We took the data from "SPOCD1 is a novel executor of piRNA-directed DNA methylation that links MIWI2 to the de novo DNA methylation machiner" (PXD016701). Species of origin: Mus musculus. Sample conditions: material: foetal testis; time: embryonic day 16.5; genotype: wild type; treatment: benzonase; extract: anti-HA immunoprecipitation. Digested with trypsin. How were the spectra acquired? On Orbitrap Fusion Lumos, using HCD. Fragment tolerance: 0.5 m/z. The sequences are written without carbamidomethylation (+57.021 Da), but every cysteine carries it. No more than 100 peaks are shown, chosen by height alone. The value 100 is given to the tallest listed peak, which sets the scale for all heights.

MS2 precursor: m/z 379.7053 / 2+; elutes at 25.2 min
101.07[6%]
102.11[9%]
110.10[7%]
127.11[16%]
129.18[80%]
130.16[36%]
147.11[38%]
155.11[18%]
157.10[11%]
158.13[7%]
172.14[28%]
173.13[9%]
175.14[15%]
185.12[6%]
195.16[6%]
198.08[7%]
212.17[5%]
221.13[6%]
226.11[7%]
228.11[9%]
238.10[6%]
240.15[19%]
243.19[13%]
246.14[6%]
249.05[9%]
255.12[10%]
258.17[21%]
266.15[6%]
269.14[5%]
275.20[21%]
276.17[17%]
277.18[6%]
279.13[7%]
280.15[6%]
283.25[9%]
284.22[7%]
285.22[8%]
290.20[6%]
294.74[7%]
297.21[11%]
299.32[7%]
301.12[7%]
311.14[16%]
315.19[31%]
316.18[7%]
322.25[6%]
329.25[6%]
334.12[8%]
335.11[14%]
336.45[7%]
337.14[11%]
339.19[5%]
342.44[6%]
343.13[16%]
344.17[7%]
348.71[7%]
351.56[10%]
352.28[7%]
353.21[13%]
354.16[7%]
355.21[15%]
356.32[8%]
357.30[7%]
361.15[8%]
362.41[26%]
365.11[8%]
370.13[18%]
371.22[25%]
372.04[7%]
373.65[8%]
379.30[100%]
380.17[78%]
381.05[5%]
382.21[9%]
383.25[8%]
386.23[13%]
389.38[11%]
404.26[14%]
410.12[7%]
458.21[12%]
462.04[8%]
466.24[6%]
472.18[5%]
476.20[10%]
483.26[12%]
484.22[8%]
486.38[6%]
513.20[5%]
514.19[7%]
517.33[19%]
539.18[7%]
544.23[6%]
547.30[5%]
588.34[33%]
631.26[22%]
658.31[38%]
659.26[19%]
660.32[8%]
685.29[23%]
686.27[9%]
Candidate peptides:
1. IGPSQEK [70%]
2. anything else [30%]
Measured neutral mass: 757.396 Da
Peak annotations: 129.18: y(1)-H2O, 147.11: y(1), 588.34: y(5), 240.15: a(3), 355.21: b(4), 404.26: y(3), 483.26: b(5), 466.24: b(5)-NH3, 246.14: y(4)++